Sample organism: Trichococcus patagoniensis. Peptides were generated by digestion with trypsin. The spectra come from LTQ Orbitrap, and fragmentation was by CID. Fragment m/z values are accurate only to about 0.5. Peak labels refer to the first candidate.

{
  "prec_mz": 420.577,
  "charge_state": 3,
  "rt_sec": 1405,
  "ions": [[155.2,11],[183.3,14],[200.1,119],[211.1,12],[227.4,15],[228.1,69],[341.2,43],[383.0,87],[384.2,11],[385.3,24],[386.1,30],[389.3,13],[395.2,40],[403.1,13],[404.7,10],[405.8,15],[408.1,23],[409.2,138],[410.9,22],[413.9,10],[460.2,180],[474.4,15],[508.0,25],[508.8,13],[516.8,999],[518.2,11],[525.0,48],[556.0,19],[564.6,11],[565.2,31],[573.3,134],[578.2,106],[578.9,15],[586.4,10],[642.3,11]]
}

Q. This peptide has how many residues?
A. The peptide is 11 residues long.

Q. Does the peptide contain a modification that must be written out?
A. No, there is none to report.

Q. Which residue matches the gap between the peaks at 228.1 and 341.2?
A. The peaks are 113.1 apart, matching leucine or isoleucine (L/I) with residue mass 113.1.

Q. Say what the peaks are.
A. 200.1 a2, 228.1 b2, 341.2 b3, 410.9 b4-NH3, 460.2 y8(2+), 516.8 y9(2+), 573.3 y10(2+)

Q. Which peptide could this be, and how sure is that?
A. NLLSQQGIMKK
ID confidence: firm, 99%

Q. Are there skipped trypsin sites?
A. 1, after K10.

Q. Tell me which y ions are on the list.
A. y8, y9 and y10.